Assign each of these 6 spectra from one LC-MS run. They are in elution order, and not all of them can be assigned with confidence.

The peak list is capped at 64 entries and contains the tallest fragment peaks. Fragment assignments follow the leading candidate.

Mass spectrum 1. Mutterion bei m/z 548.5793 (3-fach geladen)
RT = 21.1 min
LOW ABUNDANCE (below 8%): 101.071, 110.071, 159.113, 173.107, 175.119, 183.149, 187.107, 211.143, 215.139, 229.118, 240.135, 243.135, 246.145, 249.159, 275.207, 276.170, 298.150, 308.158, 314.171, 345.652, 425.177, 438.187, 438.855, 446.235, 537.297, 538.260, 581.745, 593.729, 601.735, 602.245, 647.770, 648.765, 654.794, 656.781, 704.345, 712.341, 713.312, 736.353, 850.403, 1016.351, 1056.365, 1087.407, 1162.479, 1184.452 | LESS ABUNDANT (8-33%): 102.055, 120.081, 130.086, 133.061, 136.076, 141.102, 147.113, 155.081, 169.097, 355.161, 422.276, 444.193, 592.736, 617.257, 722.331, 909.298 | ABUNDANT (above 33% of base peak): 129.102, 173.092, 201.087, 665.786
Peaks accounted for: y1 (147.11) | y2 (275.21) | y3 (422.28) | y4 (537.30) | y9 (1162.48) | y9^2 (581.75) | y10^2 (617.26) | y11^2 (665.79) | y11^3 (444.19) | y12^2 (722.33) | b2 (201.09) | b3 (314.17) | y1-H2O (129.10) | y1-NH3 (130.09) | y11-H2O^2 (656.78) | a2 (173.09) | internal-PA-CO (141.10) | internal-PA (169.10) | internal-LP-CO (183.15) | internal-LP (211.14) | internal-EL-CO (215.14) | internal-PAA (240.14) | internal-EL (243.14) | internal-FK (276.17) | Q immonium (101.07) | E immonium (102.06) | F immonium (120.08)
Peptide: AELPAADQC[+57.0215]EDFKK, carrying a sodium ion in place of a proton (+21.982 Da) at an undetermined site
Match confidence: probable, 90%

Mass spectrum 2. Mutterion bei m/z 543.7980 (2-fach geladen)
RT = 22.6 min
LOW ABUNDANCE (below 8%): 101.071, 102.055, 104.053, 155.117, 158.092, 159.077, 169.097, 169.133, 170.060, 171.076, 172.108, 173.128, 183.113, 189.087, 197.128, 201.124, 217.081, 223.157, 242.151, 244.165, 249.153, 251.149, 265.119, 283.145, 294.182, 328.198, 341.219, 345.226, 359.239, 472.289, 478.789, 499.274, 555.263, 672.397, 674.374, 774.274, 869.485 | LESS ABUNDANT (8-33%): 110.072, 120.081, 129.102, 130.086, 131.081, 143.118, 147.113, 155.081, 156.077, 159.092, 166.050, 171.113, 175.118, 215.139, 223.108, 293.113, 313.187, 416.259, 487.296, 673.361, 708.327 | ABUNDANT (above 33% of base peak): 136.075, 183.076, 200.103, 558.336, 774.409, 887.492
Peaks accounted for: y1 (175.12) | y3 (345.23) | y4 (416.26) | y5 (487.30) | y6 (558.34) | y7 (673.36) | y8 (774.41) | y9 (887.49) | b2 (200.10) | b3 (313.19) | y1-NH3 (158.09) | y3-NH3 (328.20) | y9-H2O (869.49) | y10-H2O^2 (499.27) | b2-NH3 (183.08) | a2 (172.11) | internal-AV-CO (143.12) | internal-AV (171.11) | internal-TD-CO (189.09) | internal-LT-H2O (197.13) | internal-LT (215.14) | internal-TD (217.08) | internal-QL (242.15) | Q immonium (101.07)
Peptide: AQLTDAAAAVR
Match confidence: secure, 99%

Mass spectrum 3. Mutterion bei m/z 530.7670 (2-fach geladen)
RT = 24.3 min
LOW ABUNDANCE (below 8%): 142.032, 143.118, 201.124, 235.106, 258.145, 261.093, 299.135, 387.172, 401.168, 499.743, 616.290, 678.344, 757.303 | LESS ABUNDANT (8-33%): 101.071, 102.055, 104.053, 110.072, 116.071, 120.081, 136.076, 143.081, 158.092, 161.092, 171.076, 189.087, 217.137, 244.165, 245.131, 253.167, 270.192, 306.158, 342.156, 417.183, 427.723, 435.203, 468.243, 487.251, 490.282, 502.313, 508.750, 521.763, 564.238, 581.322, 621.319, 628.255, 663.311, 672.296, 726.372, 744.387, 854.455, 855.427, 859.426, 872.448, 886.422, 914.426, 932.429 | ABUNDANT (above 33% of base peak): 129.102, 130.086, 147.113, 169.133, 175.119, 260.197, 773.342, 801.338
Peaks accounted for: y1 (147.11) | y2 (260.20) | y4 (468.24) | y5 (581.32) | y6 (744.39) | y7 (872.45) | y8^2 (487.25) | b2 (189.09) | b7 (801.34) | b8 (914.43) | y1-H2O (129.10) | y1-NH3 (130.09) | y6-H2O (726.37) | y7-NH3 (855.43) | y7-H2O^2 (427.72) | b2-H2O (171.08) | b3-H2O (299.14) | a2 (161.09) | a7 (773.34) | a8 (886.42) | p-H2O^2 (521.76) | Q immonium (101.07) | Y immonium (136.08)
Peptide: STQYLGELK, carrying a sodium ion in place of a proton (+21.982 Da) at an undetermined site
Match confidence: probable, 90%

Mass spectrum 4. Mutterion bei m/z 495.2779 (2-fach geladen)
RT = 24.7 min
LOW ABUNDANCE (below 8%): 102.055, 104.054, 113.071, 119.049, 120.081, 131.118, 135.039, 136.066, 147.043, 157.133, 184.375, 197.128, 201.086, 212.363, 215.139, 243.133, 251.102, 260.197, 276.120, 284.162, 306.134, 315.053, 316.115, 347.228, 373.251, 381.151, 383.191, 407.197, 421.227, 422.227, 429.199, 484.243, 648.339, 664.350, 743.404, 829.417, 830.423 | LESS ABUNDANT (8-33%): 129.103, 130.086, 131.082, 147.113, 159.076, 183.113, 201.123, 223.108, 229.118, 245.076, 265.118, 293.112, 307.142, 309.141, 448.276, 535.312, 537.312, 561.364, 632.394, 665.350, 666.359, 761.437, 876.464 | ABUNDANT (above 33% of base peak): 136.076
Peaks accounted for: y1 (147.11) | y2 (260.20) | y3 (347.23) | y4 (448.28) | y5 (561.36) | y6 (632.39) | y7 (761.44) | y8 (876.46) | b2 (229.12) | b4 (429.20) | y1-H2O (129.10) | y1-NH3 (130.09) | a2 (201.12) | internal-DEA (316.12) | E immonium (102.06)
Peptide: LDEAITSIK
Match confidence: secure, 99%

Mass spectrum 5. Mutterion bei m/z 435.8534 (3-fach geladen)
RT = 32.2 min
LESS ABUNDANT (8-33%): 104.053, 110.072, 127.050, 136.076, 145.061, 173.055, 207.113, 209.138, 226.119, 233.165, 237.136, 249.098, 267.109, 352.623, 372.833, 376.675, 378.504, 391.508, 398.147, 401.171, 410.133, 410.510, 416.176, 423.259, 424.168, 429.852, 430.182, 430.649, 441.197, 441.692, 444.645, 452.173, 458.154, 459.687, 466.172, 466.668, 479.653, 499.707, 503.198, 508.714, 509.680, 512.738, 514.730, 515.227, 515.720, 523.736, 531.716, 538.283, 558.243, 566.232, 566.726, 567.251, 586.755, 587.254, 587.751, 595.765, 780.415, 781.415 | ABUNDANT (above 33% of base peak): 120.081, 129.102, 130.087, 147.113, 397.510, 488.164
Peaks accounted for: y1 (147.11) | y8^2 (523.74) | y9^2 (567.25) | y9^3 (378.50) | y10^2 (595.77) | y10^3 (397.51) | b2 (173.06) | y1-H2O (129.10) | y1-NH3 (130.09) | y7-H2O^2 (441.20) | y7-NH3^2 (441.69) | y8-H2O^2 (514.73) | y8-NH3^2 (515.23) | y9-H2O^2 (558.24) | y10-H2O^2 (586.76) | y10-NH3^2 (587.25) | a2 (145.06) | p-H2O^3 (429.85) | p-NH3^3 (430.18) | F immonium (120.08) | y10-NH3^2+i (587.75)
Peptide: DGSFEC[+57.0215]IQAIK and a calcium ion in place of two protons (+37.947 Da), position not fixed by the fragments
Match confidence: outside chance, 30%

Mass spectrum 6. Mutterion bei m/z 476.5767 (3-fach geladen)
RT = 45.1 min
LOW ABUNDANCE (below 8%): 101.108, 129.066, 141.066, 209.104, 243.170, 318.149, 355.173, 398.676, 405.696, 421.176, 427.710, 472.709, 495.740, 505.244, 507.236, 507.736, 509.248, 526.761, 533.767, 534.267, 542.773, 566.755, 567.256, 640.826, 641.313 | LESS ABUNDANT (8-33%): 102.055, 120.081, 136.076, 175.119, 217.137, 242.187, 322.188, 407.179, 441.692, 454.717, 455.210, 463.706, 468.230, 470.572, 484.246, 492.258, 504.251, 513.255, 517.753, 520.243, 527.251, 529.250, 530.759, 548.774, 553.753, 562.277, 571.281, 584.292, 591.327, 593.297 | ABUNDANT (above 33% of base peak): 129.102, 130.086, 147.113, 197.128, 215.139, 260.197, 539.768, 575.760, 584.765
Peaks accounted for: y1 (147.11) | y2 (260.20) | y9^2 (542.77) | y10^2 (593.30) | y1-H2O (129.10) | y1-NH3 (130.09) | y2-H2O (242.19) | y2-NH3 (243.17) | y9-H2O^2 (533.77) | y10-H2O^2 (584.29) | a1 (102.06) | a2 (215.14) | p-H2O^3 (470.57) | K immonium (101.11) | y9-H2O^2+i (534.27)
Peptide: ELTTNMIIVDLK plus a calcium ion in place of two protons (+37.947 Da), site not determined
Match confidence: outside chance, 20%
Other possibilities: ELTTNMILVDLK and a calcium ion in place of two protons (+37.947 Da), position not fixed by the fragments (outside chance, 20%)

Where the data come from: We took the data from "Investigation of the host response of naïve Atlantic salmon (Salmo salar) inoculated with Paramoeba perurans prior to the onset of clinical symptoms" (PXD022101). The sample analysed here came from Salmo salar. Sample conditions: material: blood serum. The protein sample was treated with trypsin for digestion. Instrument and fragmentation method: Q Exactive, HCD.